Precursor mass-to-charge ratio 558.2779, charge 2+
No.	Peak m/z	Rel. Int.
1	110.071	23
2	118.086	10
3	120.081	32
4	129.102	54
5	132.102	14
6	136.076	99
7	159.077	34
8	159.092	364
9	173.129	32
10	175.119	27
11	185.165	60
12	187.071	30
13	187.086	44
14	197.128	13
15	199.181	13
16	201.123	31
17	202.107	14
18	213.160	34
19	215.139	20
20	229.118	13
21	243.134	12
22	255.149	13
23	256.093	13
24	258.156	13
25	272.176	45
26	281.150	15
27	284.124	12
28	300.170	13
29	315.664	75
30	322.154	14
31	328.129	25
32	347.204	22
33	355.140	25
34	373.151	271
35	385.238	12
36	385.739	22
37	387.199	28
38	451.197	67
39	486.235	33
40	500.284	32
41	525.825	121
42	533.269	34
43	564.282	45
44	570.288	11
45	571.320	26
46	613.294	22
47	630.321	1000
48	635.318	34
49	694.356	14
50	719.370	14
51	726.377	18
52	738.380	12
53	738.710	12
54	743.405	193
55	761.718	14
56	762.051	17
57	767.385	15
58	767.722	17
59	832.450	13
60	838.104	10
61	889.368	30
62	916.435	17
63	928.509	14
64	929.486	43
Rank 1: DAWLPGEATR
Probability correct: 99%
Formula: C49H74N14O16
Error: +0.5 ppm
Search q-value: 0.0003
Organism: Homo sapiens
Observed mass: 1114.541 Da
Order taken from the database: D1-A2, G6-E7, A8-T9
Peak assignments: {"159.077": "a2", "159.092": "imm(W)", "175.119": "y1", "187.071": "b2", "258.156": "y2-H2O", "272.176": "int WL-CO", "284.124": "int PGE", "300.170": "int WL", "315.664": "y6²⁺", "347.204": "y3", "355.140": "b3-H2O", "373.151": "b3", "486.235": "b4", "533.269": "y5", "613.294": "y6-NH3", "630.321": "y6", "726.377": "y7-NH3", "743.405": "y7", "929.486": "y8"}

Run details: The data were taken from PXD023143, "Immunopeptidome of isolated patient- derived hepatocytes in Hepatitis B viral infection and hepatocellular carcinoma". Species of origin: Homo sapiens. Sample details: extract: HLA-I bound peptides (immunoprecipitation). Which protease was used? None; the peptides were measured undigested. Which instrument and fragmentation? Orbitrap Fusion Lumos and HCD.